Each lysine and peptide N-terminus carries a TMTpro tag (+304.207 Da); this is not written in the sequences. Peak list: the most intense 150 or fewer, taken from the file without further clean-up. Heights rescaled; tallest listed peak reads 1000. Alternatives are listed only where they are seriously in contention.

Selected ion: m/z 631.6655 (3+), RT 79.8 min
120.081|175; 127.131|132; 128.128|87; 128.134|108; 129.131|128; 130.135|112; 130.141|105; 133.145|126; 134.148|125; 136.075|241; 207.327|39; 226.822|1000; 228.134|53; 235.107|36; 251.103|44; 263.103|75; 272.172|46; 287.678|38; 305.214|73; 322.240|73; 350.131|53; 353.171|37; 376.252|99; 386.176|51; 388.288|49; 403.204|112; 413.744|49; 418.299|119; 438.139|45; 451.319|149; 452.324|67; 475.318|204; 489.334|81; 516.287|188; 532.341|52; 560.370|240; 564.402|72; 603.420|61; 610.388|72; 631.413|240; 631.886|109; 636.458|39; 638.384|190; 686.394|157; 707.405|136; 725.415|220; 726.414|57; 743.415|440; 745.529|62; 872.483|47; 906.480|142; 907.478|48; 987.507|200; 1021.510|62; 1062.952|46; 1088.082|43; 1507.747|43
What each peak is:
| m/z | ion |
|---|---|
| 403.204 | y3 |
| 516.287 | y4 |
| 686.394 | y6 |
| 743.415 | y7 |
| 906.480 | y8 |
| 1021.510 | y9 |
| 418.299 | b1 |
| 475.318 | b2 |
| 638.384 | b3 |
| 725.415 | b4 |
| 872.483 | b5 |
| 987.507 | b6 |
| 386.176 | y3-NH3 |
| 707.405 | b4-H2O |
| 610.388 | a3 |
| 228.134 | internal-IN |
| 235.107 | internal-SF |
| 251.103 | internal-YS |
| 263.103 | internal-FD |
| 350.131 | internal-SFD |
| 120.081 | imm(F) |
| 136.075 | imm(Y) |
| 305.214 | cleaved tag |
| 127.131 | reporter ion |
| 128.128 | reporter ion |
| 128.134 | reporter ion |
| 129.131 | reporter ion |
| 130.135 | reporter ion |
| 130.141 | reporter ion |
| 133.145 | reporter ion |
| 134.148 | reporter ion |
| 726.414 | b4 M+1 |
| 907.478 | y8 M+1 |
Candidate peptides:
#1 IGYSFDYGGLINNR | 99%
PTMs: only the fixed ones; Chemical formula: C80[13C]7H130N20[15N]2O25; Calculated monoisotopic mass: 1891.9753 Da; Mass error: -0.3 ppm; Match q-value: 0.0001; Protein match: ABC transporter ATP-binding protein (Bd1769, Q6MM73); Location: 85-98

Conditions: The specimen is from Bdellovibrio bacteriovorus HD100. The digestion used trypsin. Analysis was carried out on Orbitrap Fusion Lumos.